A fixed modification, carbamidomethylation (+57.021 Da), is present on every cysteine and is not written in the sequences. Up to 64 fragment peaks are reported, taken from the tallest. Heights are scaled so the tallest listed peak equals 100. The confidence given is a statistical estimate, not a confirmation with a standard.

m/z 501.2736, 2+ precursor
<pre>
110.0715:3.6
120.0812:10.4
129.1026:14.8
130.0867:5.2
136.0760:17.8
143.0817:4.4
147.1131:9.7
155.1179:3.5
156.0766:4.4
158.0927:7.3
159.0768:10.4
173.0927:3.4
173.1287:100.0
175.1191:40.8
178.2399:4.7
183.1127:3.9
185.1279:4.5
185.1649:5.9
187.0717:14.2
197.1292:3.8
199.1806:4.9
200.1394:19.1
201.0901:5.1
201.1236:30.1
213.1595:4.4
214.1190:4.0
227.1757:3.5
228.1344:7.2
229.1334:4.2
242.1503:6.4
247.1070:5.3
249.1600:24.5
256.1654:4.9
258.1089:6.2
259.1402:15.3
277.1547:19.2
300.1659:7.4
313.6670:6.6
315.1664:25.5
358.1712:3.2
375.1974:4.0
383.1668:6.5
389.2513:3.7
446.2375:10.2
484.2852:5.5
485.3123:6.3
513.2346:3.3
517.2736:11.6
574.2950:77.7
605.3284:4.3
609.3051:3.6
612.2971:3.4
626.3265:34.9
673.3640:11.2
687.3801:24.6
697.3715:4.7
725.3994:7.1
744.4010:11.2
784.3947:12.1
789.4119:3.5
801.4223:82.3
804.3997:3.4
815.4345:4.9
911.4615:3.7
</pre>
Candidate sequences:
#1 TVNLGAAAER - very strong
Monoisotopic mass: 1000.5302 Da
Mass error: +2.5 ppm
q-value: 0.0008
Protein match: Probable endonuclease 4 (nfo, Q2RJF1)
Position in protein: 70-79
Protein's organism: Moorella thermoacetica
Observed mass: 1000.533 Da
Stretches of unproven order: T1-V2, A8-E9
Peak identities:
<pre>
110.0715:3.6 [?]
120.0812:10.4 [?]
129.1026:14.8 [?]
130.0867:5.2 [?]
136.0760:17.8 [?]
143.0817:4.4 [internal AA]
147.1131:9.7 [?]
155.1179:3.5 [?]
156.0766:4.4 [?]
158.0927:7.3 [y1-NH3]
159.0768:10.4 [?]
173.0927:3.4 [?]
173.1287:100.0 [a2]
175.1191:40.8 [y1]
178.2399:4.7 [?]
183.1127:3.9 [b2-H2O]
185.1279:4.5 [?]
185.1649:5.9 [?]
187.0717:14.2 [?]
197.1292:3.8 [?]
199.1806:4.9 [?]
200.1394:19.1 [internal NL-CO]
201.0901:5.1 [?]
201.1236:30.1 [b2]
213.1595:4.4 [?]
214.1190:4.0 [internal VN]
227.1757:3.5 [?]
228.1344:7.2 [internal NL]
229.1334:4.2 [?]
242.1503:6.4 [internal LGA]
247.1070:5.3 [?]
249.1600:24.5 [?]
256.1654:4.9 [?]
258.1089:6.2 [?]
259.1402:15.3 [y5(2+)]
277.1547:19.2 [?]
300.1659:7.4 [?]
313.6670:6.6 [?]
315.1664:25.5 [b3]
358.1712:3.2 [y3-NH3]
375.1974:4.0 [y3]
383.1668:6.5 [?]
389.2513:3.7 [?]
446.2375:10.2 [y4]
484.2852:5.5 [?]
485.3123:6.3 [?]
513.2346:3.3 [?]
517.2736:11.6 [y5]
574.2950:77.7 [y6]
605.3284:4.3 [?]
609.3051:3.6 [?]
612.2971:3.4 [?]
626.3265:34.9 [?]
673.3640:11.2 [?]
687.3801:24.6 [y7]
697.3715:4.7 [?]
725.3994:7.1 [?]
744.4010:11.2 [?]
784.3947:12.1 [y8-NH3]
789.4119:3.5 [?]
801.4223:82.3 [y8]
804.3997:3.4 [?]
815.4345:4.9 [?]
911.4615:3.7 [?]
</pre>

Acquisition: Origin (species): Moorella thermoacetica ATCC 39073. Conditions of this sample: strain: ATCC 39073. The digest was prepared with trypsin. MS instrument: Orbitrap Fusion Lumos | fragmentation: HCD.